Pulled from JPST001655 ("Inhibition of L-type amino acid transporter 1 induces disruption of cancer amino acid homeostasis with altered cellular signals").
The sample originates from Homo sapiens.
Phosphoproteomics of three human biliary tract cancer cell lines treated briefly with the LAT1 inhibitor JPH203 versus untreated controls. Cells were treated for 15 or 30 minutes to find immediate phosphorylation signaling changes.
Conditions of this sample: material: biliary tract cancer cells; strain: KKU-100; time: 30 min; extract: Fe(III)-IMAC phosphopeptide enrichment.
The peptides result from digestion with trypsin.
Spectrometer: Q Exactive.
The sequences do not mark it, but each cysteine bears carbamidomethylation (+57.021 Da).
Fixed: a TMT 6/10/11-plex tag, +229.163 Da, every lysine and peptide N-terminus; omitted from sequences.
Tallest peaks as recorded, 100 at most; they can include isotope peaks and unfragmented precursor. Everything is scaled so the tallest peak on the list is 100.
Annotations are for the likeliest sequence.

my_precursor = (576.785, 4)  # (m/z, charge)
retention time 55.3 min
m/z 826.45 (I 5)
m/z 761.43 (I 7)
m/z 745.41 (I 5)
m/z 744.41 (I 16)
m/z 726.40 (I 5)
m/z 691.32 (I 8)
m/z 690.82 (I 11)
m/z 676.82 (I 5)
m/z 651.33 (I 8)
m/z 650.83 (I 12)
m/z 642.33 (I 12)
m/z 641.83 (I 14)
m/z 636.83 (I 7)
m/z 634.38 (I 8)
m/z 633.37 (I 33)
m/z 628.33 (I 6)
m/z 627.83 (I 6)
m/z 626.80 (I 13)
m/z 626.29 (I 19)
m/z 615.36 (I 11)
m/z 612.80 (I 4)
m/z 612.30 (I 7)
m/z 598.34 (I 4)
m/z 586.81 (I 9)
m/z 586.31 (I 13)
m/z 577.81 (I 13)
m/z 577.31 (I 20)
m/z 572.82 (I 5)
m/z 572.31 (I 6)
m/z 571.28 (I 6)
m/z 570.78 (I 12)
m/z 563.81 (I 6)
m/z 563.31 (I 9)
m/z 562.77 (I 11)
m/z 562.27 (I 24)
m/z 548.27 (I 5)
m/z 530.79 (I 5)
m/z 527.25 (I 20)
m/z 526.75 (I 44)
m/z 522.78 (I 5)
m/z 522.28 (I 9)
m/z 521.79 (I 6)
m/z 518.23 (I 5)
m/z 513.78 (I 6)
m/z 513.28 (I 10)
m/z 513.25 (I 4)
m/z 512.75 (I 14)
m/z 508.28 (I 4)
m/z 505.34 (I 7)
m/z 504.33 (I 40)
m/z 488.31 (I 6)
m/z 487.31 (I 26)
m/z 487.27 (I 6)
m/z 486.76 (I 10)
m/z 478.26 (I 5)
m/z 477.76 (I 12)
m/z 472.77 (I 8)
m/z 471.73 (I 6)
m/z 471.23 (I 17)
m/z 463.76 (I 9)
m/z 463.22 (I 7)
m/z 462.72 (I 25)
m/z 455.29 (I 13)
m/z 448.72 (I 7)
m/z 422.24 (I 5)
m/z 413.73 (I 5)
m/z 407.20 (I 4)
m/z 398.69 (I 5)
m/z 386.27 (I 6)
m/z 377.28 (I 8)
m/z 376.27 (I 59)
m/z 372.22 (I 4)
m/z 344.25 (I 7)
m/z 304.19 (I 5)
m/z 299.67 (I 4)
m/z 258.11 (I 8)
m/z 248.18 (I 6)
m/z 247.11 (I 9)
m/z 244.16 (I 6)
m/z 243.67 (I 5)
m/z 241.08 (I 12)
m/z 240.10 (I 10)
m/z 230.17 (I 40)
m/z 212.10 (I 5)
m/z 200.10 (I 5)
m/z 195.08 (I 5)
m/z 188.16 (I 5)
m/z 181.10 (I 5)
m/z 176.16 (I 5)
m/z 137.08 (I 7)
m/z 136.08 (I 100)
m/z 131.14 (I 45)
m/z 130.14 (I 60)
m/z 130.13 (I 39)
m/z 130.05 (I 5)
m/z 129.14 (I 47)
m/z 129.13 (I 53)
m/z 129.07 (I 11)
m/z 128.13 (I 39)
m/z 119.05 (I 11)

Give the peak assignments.
128.13 = tag reporter; 129.13 = tag reporter; 129.14 = tag reporter; 130.13 = tag reporter; 130.14 = tag reporter; 131.14 = tag reporter; 136.08 = immonium Y; 137.08 = immonium Y+i; 200.10 = QA internal; 230.17 = intact tag; 240.10 = QE-H2O internal; 244.16 = y2-NH3^2; 258.11 = QE internal; 372.22 = y4-H2O^2; 376.27 = y1; 377.28 = y1+i; 386.27 = b1; 398.69 = b4^2; 413.73 = b5-H3PO4^2; 455.29 = b2-H3PO4; 462.72 = b5^2; 463.22 = b5^2+i; 477.76 = b6-H3PO4^2; 478.26 = b6-H3PO4^2+i; 487.31 = y2-NH3; 488.31 = y2-NH3+i; 504.33 = y2; 505.34 = y2+i; 513.28 = b7-H3PO4^2; 513.78 = b7-H3PO4^2+i; 518.23 = b6-NH3^2; 526.75 = b6^2; 527.25 = b6^2+i; 562.27 = b7^2; 562.77 = b7^2+i; 615.36 = y3-H2O; 626.29 = b8^2; 626.80 = b8^2+i; 633.37 = y3; 634.38 = y3+i; 641.83 = b9-H3PO4^2; 642.33 = b9-H3PO4^2+i; 690.82 = b9^2; 691.32 = b9^2+i; 744.41 = y4-NH3; 745.41 = y4-NH3+i; 761.43 = y4; 826.45 = b5-H3PO4

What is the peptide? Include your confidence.
RS[+79.9663]WGQQAQEYQEQK
Est. probability: 0.99

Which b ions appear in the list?
b1, b4, b5, b6, b7, b8 and b9.

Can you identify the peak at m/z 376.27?
The ion observed at m/z 376.27 is y1. It represents the last residue (K), charge 1+.

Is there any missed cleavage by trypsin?
The enzyme failed to cut after R1, giving a count of 1.

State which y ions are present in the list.
y1, y2, y3 and y4.